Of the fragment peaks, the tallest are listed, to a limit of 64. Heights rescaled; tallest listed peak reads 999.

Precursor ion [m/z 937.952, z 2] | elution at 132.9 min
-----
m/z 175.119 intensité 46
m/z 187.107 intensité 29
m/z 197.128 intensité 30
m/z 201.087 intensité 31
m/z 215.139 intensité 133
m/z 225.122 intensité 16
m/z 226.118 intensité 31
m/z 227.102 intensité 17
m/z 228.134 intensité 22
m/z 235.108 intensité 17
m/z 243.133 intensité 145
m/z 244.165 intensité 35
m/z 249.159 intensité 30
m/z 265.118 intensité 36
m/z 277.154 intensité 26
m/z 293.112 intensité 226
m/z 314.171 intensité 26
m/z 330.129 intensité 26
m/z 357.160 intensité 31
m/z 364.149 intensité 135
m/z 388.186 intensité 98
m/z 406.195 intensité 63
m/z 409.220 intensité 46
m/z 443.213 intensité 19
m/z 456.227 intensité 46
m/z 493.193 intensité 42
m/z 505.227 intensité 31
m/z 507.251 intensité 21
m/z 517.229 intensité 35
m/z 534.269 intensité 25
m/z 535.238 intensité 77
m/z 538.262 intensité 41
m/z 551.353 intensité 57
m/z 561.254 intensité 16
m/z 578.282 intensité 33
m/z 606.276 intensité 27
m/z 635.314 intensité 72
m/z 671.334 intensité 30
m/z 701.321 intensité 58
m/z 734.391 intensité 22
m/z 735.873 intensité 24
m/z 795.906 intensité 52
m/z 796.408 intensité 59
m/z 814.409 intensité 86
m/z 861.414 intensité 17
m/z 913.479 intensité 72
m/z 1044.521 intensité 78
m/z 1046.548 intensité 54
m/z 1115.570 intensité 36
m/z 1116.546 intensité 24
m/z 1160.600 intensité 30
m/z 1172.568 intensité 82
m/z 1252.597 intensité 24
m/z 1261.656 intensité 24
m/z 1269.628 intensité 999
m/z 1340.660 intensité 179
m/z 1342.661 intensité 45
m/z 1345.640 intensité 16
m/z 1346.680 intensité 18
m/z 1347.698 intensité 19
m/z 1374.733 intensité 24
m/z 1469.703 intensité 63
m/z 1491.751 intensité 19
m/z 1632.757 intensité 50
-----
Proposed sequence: EIYEAPGAMVLYEAYR, 99%
Mods: none
Elemental formula: C86H127N19O26S
Backbone bonds with an ion: 13 of 15
Source protein: Argininosuccinate synthase (argG, O67213)
Organism: Aquifex aeolicus
Observed mass: 1873.889 Da
Identified fragments:
| m/z | ion |
|---|---|
| 1269.628 | y11 |
| 293.112 | internal YE |
| 1340.660 | y12 |
| 243.133 | b2 |
| 364.149 | internal YEA |
| 215.139 | a2 |
| 388.186 | b3-H2O |
| 814.409 | y6 |
| 1172.568 | y10 |
| 1044.521 | y8 |
| 535.238 | b4 |
| 913.479 | y7 |
| 635.314 | y11^2 |
| 1469.703 | y13 |
| 406.195 | b3 |
| 796.408 | y6-H2O |
| 701.321 | y5 |
| 1632.757 | y14 |
| 409.220 | y3 |
| 456.227 | internal PGAMV |
| 175.119 | y1 |
| 538.262 | y4 |
| 1115.570 | y9 |
| 265.118 | internal YE-CO |
| 517.229 | b4-H2O |
| 578.282 | y10-NH3^2 |
| 226.118 | internal APG |
| 357.160 | internal PGAM |
| 201.087 | internal EA |
| 249.159 | internal IY-CO |
| 606.276 | b5 |
| 277.154 | internal IY |
| 1252.597 | y11-NH3 |
| 235.108 | internal AY |
| 225.122 | b2-H2O |

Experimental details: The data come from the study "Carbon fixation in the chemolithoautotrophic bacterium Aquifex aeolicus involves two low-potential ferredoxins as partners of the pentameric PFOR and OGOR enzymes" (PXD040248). The specimen is from Aquifex aeolicus. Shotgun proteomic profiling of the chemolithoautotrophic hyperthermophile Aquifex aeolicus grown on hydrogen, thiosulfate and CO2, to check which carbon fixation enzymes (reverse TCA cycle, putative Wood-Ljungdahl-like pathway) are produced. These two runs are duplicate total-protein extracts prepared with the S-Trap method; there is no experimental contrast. Digestion: trypsin. Data were collected with HCD fragmentation on Q Exactive.